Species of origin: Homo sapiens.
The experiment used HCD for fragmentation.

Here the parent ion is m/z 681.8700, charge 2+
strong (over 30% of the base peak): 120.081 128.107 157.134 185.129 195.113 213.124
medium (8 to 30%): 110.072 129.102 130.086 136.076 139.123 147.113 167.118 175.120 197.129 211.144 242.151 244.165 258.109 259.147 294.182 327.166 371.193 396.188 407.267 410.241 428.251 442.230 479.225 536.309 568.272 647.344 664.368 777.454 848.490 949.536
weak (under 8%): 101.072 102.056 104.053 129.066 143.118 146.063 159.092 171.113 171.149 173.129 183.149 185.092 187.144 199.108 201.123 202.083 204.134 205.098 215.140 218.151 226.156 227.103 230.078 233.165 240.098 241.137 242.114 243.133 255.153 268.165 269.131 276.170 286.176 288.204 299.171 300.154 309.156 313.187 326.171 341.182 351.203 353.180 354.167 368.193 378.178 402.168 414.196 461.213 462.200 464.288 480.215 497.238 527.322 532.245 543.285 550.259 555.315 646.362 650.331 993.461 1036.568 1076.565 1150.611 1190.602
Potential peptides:
1. (ac)-IGNSTAIQELFK [very strong, 99%]
Modified residues: acetylation on the N-terminus
Theoretical neutral mass: 1361.7191 Da
Mass error: +4.7 ppm
Order taken from the database: I1-G2
Peak assignments: 101.072 = imm Q | 102.056 = imm E | 120.081 = imm F | 128.107 = a1 | 129.102 = y1-H2O | 130.086 = y1-NH3 | 147.113 = y1 | 185.129 = a2 | 195.113 = b2-H2O | 202.083 = internal NS | 213.124 = b2 | 215.140 = internal EL-CO | 240.098 = internal QE-H2O | 242.151 = internal IQ | 243.133 = internal EL | 258.109 = internal QE | 268.165 = internal TAI-H2O | 276.170 = y2-H2O | 286.176 = internal TAI | 294.182 = y2 | 299.171 = a3 | 309.156 = b3-H2O | 313.187 = internal AIQ | 327.166 = b3 | 353.180 = internal IQE-H2O | 371.193 = internal IQE | 396.188 = b4-H2O | 407.267 = y3 | 414.196 = b4 | 442.230 = internal AIQE | 497.238 = b5-H2O | 536.309 = y4 | 568.272 = b6-H2O | 646.362 = y5-H2O | 647.344 = y5-NH3 | 664.368 = y5 | 777.454 = y6 | 848.490 = y7 | 949.536 = y8 | 1036.568 = y9 | 1150.611 = y10 | 1190.602 = y11-NH3